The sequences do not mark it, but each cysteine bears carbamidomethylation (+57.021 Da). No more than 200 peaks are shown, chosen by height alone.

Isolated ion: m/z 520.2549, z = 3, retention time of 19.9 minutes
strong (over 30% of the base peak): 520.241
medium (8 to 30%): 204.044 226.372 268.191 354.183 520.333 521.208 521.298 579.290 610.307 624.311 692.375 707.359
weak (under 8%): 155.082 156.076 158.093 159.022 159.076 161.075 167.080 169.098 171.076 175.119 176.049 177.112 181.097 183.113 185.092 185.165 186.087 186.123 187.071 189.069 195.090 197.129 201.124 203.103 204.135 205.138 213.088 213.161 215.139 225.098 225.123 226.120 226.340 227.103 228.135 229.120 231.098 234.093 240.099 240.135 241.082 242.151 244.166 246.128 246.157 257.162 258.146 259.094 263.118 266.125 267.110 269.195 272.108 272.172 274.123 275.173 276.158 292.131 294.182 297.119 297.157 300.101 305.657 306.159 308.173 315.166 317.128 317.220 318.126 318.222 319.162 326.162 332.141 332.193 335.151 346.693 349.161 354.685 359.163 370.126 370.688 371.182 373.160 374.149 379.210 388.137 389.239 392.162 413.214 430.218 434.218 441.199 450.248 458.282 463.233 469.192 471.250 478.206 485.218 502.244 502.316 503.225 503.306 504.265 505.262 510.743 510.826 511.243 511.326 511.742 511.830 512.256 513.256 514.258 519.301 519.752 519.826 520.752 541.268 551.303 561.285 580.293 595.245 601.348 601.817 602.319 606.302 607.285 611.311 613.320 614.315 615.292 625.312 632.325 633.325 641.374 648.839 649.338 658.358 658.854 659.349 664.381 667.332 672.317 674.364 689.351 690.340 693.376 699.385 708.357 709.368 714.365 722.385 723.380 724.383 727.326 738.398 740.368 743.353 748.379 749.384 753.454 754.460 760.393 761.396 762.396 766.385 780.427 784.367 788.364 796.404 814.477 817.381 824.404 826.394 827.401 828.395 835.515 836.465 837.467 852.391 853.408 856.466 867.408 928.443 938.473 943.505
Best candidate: HGALAELCPPGGSHR - very high
Monoisotopic mass: 1557.7470 Da
Cleavages seen: 10 of 14
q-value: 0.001
Source protein: Melanophilin (MLPH, Q9BV36)
Taxon: Homo sapiens
Observed mass: 1557.743 Da
Explained peaks:
158.093: y1-NH3
175.119: y1
195.090: b2
242.151: int(GAL)
266.125: b3
305.657: y6 2+
306.159: y6 2+ isotope
346.693: b7 2+
354.183: y7 2+
354.685: y7 2+ isotope
379.210: b4
450.248: b5
513.256: y5
514.258: y5 isotope
579.290: b6
580.293: b6 isotope
610.307: y6
611.311: y6 isotope
615.292: b13-H2O 2+
664.381: a7
674.364: b7-H2O
689.351: y7-H2O
692.375: b7
693.376: b7 isotope
707.359: y7
708.357: y7 isotope
Another precursor seems to contribute: EEEVQQGQQDLEK, 3+, precursor 520.58. Ions: b2 259.094, y2 276.158, b3 388.137, y3 389.239, y4 504.265, y5 632.325

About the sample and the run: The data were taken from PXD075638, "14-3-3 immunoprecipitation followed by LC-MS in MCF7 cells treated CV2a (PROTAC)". Material from Homo sapiens was analysed. Sample details: strain: MCF7; material: cells; extract: pan-14-3-3 immunoprecipitation. Digest: trypsin. Fragmentation by HCD; spectra measured on Orbitrap Exploris 480.